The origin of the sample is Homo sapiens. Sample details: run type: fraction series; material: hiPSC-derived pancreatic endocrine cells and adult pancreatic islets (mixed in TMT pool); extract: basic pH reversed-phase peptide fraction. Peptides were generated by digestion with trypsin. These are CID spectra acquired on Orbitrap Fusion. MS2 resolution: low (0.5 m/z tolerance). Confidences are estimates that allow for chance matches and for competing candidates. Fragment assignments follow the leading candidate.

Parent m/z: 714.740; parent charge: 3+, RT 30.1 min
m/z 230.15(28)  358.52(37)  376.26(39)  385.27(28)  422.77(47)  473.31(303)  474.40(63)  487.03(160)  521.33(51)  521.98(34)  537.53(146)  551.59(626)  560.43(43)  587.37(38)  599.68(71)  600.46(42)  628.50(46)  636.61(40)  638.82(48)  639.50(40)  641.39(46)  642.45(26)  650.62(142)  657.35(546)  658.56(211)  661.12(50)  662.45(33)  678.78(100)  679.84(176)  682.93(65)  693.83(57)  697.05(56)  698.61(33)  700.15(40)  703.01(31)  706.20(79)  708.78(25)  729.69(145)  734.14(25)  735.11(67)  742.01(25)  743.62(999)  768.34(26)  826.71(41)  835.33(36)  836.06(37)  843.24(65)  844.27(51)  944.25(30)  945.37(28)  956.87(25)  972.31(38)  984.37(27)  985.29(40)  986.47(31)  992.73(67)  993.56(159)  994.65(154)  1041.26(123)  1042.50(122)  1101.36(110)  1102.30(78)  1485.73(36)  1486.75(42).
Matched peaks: 376.26 [y1]; 473.31 [y2]; 657.35 [y4]; 843.24 [y6]; 944.25 [y7]; 1041.26 [y8]; 521.33 [y8^2]; 587.37 [b1]; 972.31 [b4]; 487.03 [b4^2]; 1101.36 [b5]; 551.59 [b5^2]; 599.68 [b6^2]; 650.62 [b7^2]; 678.78 [b8^2]; 1485.73 [b9]; 743.62 [b9^2]; 835.33 [b11^2]; 768.34 [y5-18]; 474.40 [y2 M+1]; 1102.30 [b5 M+1]
Peptide call: [TMT6plex]-K[TMT6plex]QQ[Deamidated]QEPTGEPSPK[TMT6plex]
Assignment confidence: 55%
Could also be: [TMT6plex]-K[TMT6plex]Q[Deamidated]QQEPTGEPSPK[TMT6plex] 40%
Too few site-determining ions to place the modification firmly.
Source protein: High mobility group protein HMGI-C (HMGA2, P52926)